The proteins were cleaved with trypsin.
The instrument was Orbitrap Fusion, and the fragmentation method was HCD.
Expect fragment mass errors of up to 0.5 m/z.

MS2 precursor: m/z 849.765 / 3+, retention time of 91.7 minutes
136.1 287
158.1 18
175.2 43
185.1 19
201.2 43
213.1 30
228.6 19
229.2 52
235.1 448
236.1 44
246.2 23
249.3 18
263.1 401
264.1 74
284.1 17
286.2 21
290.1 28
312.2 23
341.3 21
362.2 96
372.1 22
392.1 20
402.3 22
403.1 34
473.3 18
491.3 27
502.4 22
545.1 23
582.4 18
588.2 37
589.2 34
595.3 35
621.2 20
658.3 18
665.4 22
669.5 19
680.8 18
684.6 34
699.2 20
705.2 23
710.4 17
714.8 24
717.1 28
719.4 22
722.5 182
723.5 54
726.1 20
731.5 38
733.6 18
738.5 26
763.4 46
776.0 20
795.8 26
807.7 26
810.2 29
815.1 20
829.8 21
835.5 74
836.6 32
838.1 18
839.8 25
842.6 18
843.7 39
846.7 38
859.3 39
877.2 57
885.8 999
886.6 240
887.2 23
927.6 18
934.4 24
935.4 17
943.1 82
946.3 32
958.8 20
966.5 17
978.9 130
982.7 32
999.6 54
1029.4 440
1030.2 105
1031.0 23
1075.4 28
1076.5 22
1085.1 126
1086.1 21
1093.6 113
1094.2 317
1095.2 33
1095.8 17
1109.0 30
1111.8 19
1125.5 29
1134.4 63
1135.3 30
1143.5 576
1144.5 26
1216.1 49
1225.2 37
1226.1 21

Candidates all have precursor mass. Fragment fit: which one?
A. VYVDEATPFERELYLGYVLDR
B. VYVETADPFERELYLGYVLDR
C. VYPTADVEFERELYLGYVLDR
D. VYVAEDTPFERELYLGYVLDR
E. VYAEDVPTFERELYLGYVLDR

Option B.

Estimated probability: 99%
Annotation: 175.2 y1, 290.1 y2, 403.1 y3, 502.4 y4, 665.4 y5, 722.5 y6, 835.5 y7, 763.4 y12²⁺, 885.8 y14²⁺, 943.1 y15²⁺, 978.9 y16²⁺, 1029.4 y17²⁺, 1143.5 y19²⁺, 263.1 b2, 362.2 b3, 491.3 b4, 235.1 a2, 1093.6 y18²⁺ or y9-H2O, 136.1 immonium Y, 723.5 y6 13C, 836.6 y7 13C